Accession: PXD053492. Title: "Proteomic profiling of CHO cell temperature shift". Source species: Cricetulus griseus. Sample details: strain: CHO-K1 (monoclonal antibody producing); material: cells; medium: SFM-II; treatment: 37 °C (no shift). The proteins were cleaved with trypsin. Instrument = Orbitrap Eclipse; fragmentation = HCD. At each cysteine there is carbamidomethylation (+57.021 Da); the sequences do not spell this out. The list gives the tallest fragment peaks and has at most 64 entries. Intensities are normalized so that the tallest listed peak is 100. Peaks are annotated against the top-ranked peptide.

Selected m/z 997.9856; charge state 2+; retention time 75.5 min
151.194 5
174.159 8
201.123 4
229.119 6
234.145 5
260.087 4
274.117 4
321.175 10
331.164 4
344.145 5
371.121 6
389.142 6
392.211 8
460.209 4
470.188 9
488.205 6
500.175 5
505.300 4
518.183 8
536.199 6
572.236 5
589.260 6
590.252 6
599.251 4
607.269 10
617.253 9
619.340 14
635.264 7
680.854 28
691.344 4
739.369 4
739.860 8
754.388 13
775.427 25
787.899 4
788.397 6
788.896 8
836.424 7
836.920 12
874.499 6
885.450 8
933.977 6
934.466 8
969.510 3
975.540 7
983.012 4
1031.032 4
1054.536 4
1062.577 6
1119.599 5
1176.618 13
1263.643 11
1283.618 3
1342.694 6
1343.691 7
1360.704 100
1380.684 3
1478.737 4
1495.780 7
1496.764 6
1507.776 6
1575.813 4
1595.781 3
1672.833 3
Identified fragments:
y2 234.145
y3 321.175
y4 392.211
y5 505.300
y6 619.340
y8 775.427
y9 874.499
y10 975.540
y11 1062.577
y12 1119.599
y13 1176.618
y14 1263.643
y15 1360.704
y15^2 680.854
y16 1507.776
y16^2 754.388
b2 229.119
b3 344.145
b5 488.205
b6 635.264
y15-18 1342.694
y15-17 1343.691
y17-18^2 788.896
b5-18 470.188
b6-18 617.253
a2 201.123
a6 607.269
DGS internal 260.087
Likeliest peptide: VEDGSFPSGGSTVGVNLASSK (prob. 0.99)
Molecular formula: C84H135N23O33; Calculated mass: 1993.9593 Da; Error: -1.3 ppm; Intensity explained: 64%; Observed mass: 1993.957 Da; Stretches of unproven order: V1-E2, G4-S5, G14-V15, S20-K21